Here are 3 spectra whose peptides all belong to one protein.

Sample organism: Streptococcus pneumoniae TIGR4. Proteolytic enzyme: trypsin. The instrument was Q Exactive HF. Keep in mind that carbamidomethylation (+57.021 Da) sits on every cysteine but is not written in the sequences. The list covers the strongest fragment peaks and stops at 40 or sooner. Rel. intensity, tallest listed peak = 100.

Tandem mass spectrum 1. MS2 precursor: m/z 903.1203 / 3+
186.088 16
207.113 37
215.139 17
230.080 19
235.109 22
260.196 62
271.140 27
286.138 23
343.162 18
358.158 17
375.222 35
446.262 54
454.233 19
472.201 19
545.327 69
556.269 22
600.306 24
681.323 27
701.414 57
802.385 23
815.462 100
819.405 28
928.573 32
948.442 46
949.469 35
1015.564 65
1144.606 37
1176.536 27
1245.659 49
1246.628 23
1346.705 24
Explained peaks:
y2 +LK	260.20
y3 +D	375.22
y4 +A	446.26
y5 +V	545.33
y7 +GV	701.41
y8 +N	815.46
y10 +SI	1015.56
y11 +E	1144.61
y12 +T	1245.66
y13 +T	1346.71
b2 +YA	235.11
b7	819.41
b8 +E	948.44
b10 +ID	1176.54
b12^2 +NA	681.32
b7-NH3	802.39
a2	207.11
internal AN	186.09
internal NGV	271.14
internal VAD	286.14
internal NDL	343.16
internal DLE	358.16
internal NDLE	472.20
First choice: YANKNDLEIDNATTESINGVVADLK [0.99]

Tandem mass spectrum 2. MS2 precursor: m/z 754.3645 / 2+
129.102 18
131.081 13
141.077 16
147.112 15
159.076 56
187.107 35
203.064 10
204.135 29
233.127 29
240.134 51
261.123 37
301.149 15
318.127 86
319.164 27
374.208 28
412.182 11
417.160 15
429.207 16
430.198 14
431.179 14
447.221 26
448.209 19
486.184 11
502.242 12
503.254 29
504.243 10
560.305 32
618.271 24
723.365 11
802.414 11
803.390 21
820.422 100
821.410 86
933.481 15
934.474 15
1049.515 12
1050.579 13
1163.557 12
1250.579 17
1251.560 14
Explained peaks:
y1 +K	147.11
y2 +G	204.14
y4 +EN	447.22
y5 +L	560.31
y6 +Y	723.37
y7 +P	820.42
y10 +DDL	1163.56
y11 +S	1250.58
b2 +AS	159.08
y1-H2O	129.10
y2-NH3	187.11
y3-NH3	301.15
y4-H2O	429.21
y4-NH3	430.20
y7-H2O	802.41
y7-NH3	803.39
b3-H2O	240.13
a2	131.08
internal SD	203.06
internal PY-CO	233.13
internal PY	261.12
internal LPY	374.21
internal VSDD	417.16
internal SDDL	431.18
internal PYLE	503.25
First choice: ASVSDDLPYLENGK [0.99]

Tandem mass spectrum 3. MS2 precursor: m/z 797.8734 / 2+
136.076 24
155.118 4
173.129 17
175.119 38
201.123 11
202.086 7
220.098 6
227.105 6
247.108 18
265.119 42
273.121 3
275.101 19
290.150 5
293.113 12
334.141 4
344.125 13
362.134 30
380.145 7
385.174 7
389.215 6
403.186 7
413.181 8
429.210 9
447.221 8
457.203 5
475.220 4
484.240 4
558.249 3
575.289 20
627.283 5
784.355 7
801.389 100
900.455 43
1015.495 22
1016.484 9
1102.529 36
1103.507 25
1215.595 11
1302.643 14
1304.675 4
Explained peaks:
y1 +R	175.12
y2 +D	290.15
y3 +V	389.22
y4 +W	575.29
y6 +PE	801.39
y7 +V	900.46
y8 +D	1015.50
y9 +S	1102.53
y10 +L	1215.60
y11 +S	1302.64
b2 +EY	293.11
b3 +S	380.15
y2-NH3	273.12
y6-NH3	784.36
b2-H2O	275.10
b3-H2O	362.13
b4-H2O	475.22
a2	265.12
internal SL-CO	173.13
internal SL	201.12
internal PEW	413.18
immonium Y	136.08
First choice: EYSLSDVPEWVDR [0.99]

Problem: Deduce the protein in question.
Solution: Cell shape-determining protein (SP_1548, A0A0H2UR15).

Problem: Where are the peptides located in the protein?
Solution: EYSLSDVPEWVDR (286-298), YANKNDLEIDNATTESINGVVADLK (453-477), ASVSDDLPYLENGK (500-513).

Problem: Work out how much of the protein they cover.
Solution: 52 of its 531 residues (10%).